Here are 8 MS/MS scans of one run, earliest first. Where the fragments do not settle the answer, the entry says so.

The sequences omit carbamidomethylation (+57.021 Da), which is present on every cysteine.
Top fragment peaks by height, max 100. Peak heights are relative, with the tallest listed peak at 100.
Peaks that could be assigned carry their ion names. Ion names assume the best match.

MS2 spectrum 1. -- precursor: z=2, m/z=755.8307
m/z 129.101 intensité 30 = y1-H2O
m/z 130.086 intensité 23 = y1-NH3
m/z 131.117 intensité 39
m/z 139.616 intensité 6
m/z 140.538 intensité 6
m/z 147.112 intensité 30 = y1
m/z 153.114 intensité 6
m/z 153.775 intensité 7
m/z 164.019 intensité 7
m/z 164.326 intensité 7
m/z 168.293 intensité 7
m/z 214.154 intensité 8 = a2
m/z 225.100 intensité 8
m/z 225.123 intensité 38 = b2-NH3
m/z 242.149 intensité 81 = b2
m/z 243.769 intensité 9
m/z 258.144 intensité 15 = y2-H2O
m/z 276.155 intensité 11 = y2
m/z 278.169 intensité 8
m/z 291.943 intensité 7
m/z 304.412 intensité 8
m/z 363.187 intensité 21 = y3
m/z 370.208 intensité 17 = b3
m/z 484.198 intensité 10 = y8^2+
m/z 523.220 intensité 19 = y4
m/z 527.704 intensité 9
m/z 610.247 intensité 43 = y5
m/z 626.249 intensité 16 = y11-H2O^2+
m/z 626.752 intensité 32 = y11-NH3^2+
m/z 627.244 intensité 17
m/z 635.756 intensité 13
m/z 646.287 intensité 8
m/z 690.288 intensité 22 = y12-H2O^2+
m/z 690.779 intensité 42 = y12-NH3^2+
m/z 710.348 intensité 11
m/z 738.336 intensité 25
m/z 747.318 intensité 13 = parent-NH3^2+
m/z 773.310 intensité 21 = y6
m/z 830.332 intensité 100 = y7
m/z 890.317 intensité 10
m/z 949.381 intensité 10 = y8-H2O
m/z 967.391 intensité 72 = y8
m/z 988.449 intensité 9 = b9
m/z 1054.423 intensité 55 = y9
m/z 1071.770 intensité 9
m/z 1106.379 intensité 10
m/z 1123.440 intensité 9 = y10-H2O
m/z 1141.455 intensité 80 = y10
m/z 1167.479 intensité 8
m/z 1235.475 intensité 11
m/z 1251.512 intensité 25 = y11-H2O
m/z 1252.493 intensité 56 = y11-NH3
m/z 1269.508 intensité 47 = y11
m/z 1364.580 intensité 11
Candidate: LQQSSHGYSCSEK
P(correct): 0.99
Other candidates: none close
Calculated mass: 1509.6518 Da
Error: -3.3 ppm

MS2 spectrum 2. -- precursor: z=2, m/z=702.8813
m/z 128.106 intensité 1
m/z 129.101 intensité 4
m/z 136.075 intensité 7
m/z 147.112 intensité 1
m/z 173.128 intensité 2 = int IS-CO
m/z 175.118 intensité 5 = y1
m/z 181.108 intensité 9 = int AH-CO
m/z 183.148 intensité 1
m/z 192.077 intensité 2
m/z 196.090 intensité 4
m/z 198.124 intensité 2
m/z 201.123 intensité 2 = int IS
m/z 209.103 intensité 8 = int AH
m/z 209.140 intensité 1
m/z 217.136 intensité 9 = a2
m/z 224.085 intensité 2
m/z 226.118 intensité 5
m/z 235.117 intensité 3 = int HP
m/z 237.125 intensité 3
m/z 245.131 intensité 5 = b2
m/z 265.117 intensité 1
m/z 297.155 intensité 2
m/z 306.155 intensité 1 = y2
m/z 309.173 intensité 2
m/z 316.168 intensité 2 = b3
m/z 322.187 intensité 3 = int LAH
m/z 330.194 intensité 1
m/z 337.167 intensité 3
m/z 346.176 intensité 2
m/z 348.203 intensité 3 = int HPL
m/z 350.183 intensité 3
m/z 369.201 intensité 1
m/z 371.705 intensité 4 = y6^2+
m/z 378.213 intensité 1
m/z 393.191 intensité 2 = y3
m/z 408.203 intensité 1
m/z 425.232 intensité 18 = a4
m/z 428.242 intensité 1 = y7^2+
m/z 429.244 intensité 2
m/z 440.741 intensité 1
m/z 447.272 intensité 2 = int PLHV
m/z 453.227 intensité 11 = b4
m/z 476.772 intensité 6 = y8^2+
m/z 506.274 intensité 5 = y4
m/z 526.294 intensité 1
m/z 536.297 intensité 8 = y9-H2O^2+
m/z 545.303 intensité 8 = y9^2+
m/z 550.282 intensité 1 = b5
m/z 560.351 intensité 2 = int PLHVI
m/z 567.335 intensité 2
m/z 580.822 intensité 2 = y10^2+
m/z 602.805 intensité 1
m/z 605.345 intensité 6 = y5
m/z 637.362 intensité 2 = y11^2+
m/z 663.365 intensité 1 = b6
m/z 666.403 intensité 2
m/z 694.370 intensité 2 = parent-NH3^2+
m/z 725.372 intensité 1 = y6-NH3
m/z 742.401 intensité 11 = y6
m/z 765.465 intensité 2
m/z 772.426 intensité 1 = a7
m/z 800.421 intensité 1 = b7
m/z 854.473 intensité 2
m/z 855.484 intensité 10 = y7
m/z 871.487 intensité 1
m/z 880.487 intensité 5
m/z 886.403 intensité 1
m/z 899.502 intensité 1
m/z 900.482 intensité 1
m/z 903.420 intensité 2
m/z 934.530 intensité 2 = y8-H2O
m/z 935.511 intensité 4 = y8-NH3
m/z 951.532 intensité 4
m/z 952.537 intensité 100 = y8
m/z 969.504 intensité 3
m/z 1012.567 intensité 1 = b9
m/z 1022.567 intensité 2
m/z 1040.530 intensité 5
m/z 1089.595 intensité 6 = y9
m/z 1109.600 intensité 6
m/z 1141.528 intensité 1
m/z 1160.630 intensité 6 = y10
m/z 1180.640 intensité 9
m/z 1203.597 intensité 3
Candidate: MLAHPLHVISMR
P(correct): 0.99
Other candidates: none close
Calculated mass: 1403.7530 Da
Error: -3.5 ppm

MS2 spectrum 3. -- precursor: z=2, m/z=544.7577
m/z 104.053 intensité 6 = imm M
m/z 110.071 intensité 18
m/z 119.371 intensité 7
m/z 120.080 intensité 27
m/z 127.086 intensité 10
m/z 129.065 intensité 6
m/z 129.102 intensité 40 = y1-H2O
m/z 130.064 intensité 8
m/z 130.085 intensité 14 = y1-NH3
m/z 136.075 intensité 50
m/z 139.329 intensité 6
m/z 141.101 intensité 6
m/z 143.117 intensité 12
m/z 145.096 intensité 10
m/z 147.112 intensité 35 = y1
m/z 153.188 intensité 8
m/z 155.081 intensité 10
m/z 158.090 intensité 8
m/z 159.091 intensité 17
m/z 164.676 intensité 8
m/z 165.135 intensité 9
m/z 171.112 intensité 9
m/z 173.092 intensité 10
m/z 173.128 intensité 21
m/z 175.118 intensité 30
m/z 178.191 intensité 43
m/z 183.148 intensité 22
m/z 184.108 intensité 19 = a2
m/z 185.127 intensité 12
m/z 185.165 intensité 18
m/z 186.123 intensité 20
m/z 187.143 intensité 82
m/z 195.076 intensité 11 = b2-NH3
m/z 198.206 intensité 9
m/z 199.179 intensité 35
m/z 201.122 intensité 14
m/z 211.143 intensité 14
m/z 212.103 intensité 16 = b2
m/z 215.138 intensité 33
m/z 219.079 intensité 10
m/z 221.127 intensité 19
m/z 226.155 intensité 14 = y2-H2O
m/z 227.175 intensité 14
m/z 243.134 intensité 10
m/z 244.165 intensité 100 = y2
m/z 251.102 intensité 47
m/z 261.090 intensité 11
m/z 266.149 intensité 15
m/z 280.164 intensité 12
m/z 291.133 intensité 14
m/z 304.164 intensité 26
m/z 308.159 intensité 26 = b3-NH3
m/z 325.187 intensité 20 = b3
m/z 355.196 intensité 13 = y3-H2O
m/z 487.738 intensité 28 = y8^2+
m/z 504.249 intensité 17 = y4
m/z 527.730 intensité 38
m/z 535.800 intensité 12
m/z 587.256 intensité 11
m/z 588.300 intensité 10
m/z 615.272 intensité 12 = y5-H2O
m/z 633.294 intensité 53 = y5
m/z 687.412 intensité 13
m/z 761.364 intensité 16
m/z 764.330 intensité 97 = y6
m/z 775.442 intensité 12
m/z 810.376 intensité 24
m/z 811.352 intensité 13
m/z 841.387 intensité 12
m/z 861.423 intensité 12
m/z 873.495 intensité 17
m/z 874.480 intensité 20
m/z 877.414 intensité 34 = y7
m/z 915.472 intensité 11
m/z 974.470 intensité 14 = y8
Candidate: NPLMEMEPK
P(correct): 0.99
Other candidates: none close
Calculated mass: 1087.5042 Da
Error: -3.1 ppm

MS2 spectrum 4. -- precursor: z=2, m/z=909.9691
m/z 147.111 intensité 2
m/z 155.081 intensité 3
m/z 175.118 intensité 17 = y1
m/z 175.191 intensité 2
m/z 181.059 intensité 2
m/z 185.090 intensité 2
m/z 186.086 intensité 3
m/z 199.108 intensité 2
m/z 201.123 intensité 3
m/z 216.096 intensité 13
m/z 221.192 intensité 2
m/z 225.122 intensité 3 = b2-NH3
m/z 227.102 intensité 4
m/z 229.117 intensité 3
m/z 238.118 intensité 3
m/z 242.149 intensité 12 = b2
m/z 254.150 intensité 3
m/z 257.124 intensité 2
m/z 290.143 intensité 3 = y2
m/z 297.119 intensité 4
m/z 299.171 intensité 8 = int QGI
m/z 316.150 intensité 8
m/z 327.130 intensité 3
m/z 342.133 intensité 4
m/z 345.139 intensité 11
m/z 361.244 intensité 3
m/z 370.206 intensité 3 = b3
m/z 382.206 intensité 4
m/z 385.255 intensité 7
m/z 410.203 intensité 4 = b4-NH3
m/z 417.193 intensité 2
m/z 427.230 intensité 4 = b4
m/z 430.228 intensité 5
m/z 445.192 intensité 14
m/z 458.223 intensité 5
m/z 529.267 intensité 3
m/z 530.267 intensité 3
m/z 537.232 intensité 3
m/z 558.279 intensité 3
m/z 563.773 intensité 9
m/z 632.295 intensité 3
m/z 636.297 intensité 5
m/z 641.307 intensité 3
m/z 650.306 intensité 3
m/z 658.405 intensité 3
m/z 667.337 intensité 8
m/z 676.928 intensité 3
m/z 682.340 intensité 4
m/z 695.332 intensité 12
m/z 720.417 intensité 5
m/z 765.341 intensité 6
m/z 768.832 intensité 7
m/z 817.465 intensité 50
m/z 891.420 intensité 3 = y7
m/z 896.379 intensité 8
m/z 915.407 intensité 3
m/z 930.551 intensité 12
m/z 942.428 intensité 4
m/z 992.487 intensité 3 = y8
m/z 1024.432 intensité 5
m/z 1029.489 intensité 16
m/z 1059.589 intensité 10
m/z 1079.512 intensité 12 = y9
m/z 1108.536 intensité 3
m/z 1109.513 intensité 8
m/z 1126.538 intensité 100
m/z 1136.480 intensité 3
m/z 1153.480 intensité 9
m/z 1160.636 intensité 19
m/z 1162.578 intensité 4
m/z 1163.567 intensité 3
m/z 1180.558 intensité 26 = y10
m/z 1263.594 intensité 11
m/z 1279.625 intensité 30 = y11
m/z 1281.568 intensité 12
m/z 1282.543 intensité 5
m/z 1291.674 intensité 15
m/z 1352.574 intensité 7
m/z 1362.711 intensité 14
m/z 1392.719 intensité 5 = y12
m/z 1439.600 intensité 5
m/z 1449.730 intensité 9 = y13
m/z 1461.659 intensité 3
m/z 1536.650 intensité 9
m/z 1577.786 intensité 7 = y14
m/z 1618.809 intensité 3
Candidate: LQQGIVTSTTQQMIDR
P(correct): 0.99
Other candidates: none close
Calculated mass: 1817.9305 Da
Error: -3.8 ppm
Probable co-eluting peptide: AASDIAMTELPPTHPIR, charge 2, m/z 910.47; its peaks: b4 345.139, y3 385.255, b5 458.223, y7 817.465, y8 930.551, y9 1059.589, y10 1160.636, y11 1291.674, y12 1362.711

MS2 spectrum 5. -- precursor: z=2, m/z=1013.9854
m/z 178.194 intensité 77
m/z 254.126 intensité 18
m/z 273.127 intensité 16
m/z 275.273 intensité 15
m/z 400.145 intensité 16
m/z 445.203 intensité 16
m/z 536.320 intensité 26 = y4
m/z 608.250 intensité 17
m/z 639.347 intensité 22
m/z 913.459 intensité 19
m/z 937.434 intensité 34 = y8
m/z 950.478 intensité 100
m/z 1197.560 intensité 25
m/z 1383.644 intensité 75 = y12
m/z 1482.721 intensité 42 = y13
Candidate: LDSTQVGEFLGDNDKFNK
P(correct): 0.60
Other candidates: none close

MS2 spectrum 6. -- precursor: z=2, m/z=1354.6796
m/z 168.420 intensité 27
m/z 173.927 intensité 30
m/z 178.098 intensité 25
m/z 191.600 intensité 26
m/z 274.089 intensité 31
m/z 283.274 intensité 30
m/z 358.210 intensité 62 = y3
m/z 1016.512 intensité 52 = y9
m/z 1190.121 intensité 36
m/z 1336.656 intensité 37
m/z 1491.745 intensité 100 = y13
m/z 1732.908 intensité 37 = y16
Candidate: DFGSAAVSLQVAAPYSKPSMTLEPNK
P(correct): 0.60
Other candidates: none close

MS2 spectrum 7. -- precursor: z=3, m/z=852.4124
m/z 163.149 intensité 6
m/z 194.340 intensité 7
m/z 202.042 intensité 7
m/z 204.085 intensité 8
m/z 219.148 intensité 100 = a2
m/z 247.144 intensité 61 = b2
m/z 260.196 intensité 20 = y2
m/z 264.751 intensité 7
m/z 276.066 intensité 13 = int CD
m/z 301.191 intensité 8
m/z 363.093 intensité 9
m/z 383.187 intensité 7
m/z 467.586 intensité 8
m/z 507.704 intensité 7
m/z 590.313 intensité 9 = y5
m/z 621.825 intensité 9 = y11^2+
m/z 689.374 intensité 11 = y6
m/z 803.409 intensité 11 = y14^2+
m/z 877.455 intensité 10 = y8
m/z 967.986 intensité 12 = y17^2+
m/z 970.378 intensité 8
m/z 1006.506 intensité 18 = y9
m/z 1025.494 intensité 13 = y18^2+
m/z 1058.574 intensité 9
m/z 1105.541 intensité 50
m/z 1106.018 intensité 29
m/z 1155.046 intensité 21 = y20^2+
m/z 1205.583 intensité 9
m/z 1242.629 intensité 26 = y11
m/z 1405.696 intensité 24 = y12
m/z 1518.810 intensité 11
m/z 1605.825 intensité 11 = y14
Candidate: FVVCDSELSLYHVESTVNSELK
P(correct): 0.99
Other candidates: none close
Calculated mass: 2554.2261 Da
Error: -4.2 ppm

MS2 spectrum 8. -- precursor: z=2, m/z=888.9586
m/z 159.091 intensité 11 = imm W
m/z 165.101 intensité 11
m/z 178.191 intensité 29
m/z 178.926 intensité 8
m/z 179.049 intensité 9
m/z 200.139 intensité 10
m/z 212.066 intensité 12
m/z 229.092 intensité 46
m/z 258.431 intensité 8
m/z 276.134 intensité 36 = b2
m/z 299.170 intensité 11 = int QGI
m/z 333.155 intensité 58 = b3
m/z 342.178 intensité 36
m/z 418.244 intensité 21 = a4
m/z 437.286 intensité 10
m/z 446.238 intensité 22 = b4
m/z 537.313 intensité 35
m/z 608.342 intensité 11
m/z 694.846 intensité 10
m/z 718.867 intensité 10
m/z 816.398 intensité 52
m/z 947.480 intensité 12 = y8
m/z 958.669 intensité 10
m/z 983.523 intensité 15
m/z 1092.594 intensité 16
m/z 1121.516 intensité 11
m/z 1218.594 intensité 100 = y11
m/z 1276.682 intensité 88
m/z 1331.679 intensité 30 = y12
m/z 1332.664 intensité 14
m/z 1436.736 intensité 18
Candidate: FQGILPSSGSEDLLWK
P(correct): 0.90
Other candidates: none close
Calculated mass: 1775.9094 Da
Error: -3.8 ppm
Probable co-eluting peptide: NNLCPSGSNIISNLFK, charge 2, m/z 889.45; its peaks: b2 229.092, b3 342.178, y5 608.342, y10 1092.594, y12 1276.682

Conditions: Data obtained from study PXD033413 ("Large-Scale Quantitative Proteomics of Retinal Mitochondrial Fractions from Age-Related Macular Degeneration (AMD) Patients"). Species of origin: Homo sapiens. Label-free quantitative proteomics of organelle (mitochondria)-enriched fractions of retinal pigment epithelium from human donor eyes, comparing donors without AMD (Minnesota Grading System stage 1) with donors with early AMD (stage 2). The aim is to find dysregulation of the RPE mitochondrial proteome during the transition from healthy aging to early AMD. Experimental condition: material: retinal pigment epithelium, organelle-enriched fraction; clinical group: early AMD (Minnesota Grading System stage 2). Digestion enzyme: trypsin. Which instrument? Orbitrap Fusion Lumos.